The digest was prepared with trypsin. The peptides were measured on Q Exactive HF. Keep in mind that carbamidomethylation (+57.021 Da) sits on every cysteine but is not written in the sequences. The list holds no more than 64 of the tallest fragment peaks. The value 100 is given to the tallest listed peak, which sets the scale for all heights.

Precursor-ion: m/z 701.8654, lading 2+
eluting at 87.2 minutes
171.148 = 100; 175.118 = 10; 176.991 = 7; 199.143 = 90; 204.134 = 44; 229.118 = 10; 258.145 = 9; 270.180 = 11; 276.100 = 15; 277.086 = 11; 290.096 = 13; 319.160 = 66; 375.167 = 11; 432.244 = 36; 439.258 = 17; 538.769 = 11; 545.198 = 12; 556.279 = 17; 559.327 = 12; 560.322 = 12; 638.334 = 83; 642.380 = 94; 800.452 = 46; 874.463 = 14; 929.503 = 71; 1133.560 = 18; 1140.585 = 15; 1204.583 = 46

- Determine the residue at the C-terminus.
  Residue: lysine (K).

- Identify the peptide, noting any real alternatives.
  1. VVAGM(+15.99)EGTPLIDGK | near certain, 99%

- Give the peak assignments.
  171.148 (a2) | 199.143 (b2) | 204.134 (y2) | 229.118 (internal ID) | 270.180 (b3) | 276.100 (internal AGM(+15.99)) | 277.086 (internal M(+15.99)E) | 319.160 (y3) | 375.167 (internal VAGM(+15.99)) | 432.244 (y4) | 439.258 (internal PLID) | 538.769 (y10^2+) | 642.380 (y6) | 800.452 (y8) | 929.503 (y9) | 1133.560 (y11) | 1140.585 (y12-64) | 1204.583 (y12)

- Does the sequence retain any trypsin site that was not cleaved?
  No missed sites.